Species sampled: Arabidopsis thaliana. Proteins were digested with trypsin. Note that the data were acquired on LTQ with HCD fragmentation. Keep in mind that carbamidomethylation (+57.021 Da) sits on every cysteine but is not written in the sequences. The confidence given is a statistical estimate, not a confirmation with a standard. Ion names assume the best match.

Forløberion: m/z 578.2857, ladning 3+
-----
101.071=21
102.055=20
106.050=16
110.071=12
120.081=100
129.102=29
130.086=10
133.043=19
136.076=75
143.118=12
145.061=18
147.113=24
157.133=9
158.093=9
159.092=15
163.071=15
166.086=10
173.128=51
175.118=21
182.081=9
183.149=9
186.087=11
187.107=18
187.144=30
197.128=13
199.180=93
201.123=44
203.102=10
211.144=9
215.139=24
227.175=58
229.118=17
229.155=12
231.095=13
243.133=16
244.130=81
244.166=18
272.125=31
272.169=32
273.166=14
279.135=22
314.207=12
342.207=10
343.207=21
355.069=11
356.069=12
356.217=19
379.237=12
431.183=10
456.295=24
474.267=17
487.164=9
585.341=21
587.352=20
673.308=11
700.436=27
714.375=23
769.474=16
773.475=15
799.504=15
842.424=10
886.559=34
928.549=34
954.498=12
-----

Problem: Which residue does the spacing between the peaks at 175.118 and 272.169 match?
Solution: Delta = 97.051; match: proline (P) (residue mass 97.053).

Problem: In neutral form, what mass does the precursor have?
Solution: The neutral mass is 1731.835 Da, from (m/z − 1.00728) × 3.

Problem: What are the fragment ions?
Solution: 175.118 -> y1; 272.169 -> y2; 343.207 -> y3; 456.295 -> y4; 585.341 -> y5; 714.375 -> y6; 842.424 -> y7; 231.095 -> b2; 431.183 -> b4; 673.308 -> b6; 158.093 -> y1-NH3; 203.102 -> a2; 101.071 -> Q immonium; 102.055 -> E immonium; 120.081 -> F immonium

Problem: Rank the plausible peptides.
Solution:
1. TEEALEFAQEELAPR (high)

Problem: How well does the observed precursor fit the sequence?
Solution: Since the calculated m/z is 578.2845, the error works out to +2.1 ppm.

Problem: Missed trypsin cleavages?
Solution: None present.